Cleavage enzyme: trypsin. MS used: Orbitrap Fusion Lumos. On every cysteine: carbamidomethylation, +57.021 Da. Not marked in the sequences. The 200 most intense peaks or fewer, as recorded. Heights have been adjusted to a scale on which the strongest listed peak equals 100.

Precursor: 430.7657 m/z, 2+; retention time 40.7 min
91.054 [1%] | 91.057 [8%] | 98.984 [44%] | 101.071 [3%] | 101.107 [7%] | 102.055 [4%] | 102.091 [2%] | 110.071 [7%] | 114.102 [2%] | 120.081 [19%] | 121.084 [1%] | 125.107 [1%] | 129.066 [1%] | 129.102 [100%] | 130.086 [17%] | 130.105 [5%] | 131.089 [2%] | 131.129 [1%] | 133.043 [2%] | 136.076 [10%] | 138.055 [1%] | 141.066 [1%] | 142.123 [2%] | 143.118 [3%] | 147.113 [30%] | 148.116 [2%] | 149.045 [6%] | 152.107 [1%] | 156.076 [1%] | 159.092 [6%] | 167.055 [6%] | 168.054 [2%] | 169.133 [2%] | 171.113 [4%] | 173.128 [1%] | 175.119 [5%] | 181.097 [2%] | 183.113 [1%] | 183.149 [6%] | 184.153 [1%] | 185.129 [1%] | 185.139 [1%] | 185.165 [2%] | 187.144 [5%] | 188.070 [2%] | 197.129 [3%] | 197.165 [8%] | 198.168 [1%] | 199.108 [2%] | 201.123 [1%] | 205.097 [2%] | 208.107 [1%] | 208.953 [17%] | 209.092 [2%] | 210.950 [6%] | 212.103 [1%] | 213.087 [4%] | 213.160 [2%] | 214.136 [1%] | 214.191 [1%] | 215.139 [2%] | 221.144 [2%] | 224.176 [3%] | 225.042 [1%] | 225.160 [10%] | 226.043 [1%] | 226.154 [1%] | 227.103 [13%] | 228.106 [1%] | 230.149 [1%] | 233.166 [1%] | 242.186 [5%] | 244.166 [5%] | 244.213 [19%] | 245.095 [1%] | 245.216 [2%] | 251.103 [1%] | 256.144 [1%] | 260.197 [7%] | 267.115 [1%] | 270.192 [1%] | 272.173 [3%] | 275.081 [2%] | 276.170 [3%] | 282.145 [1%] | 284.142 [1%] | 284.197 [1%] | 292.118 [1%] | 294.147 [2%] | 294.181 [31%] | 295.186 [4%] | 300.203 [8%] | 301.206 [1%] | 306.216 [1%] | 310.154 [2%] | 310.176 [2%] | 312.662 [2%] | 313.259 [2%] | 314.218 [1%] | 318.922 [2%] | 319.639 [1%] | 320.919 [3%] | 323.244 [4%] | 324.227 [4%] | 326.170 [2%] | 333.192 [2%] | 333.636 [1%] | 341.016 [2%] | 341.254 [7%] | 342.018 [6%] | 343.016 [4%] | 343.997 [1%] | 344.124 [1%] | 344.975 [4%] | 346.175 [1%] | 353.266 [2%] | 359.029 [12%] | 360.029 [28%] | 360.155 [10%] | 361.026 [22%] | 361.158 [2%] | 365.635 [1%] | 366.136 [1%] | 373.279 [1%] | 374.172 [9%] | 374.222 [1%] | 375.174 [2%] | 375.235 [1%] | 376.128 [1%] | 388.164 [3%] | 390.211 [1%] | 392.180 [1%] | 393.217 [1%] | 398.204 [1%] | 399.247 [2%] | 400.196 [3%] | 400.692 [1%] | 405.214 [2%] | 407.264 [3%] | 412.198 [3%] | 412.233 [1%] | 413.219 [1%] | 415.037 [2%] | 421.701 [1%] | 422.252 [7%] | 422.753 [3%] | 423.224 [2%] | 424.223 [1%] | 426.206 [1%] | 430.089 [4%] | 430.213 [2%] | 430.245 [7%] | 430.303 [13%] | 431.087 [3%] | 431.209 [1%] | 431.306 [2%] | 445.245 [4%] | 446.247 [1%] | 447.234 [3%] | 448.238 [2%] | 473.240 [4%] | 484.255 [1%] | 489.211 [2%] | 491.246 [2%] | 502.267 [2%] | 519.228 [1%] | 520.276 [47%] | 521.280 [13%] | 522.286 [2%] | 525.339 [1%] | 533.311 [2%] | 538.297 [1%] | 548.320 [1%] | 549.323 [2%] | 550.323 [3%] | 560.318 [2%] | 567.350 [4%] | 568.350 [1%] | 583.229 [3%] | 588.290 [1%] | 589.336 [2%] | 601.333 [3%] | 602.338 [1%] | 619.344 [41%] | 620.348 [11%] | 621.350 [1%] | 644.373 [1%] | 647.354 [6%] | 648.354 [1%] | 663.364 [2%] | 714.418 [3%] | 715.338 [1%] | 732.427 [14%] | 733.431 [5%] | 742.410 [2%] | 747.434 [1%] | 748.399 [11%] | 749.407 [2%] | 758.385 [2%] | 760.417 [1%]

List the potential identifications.
  KLVPEFK: 99%

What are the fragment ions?
101.11,a1
102.06,Imm-E
120.08,Imm-F
121.08,Imm-F 13C
129.10,y1-H2O
130.09,y1-NH3
130.11,y1-H2O 13C
131.09,y1-NH3 13C
147.11,y1
148.12,y1 13C
214.19,a2
224.18,b2-H2O
225.16,b2-NH3
242.19,b2
276.17,y2-H2O
294.18,y2
295.19,y2 13C
310.18,y5++
313.26,a3
323.24,b3-H2O
324.23,b3-NH3
326.17,internal-VPE
341.25,b3
374.17,internal-PEF
375.17,internal-PEF 13C
405.21,y3-H2O
422.25,precursor-NH3++
422.75,precursor-NH3++ 13C
423.22,y3
424.22,y3 13C
473.24,internal-VPEF
502.27,y4-H2O
520.28,y4
521.28,y4 13C
522.29,y4 13C2
550.32,b5-NH3
567.35,b5
568.35,b5 13C
601.33,y5-H2O
602.34,y5-H2O 13C
619.34,y5
620.35,y5 13C
621.35,y5 13C2
714.42,b6
732.43,y6
733.43,y6 13C

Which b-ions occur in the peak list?
b2, b3, b5 and b6.

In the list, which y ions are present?
y1, y2, y3, y4, y5 and y6.

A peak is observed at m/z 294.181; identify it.
It is y2 at m/z 294.181: the last 2 residues (FK), charge 1+.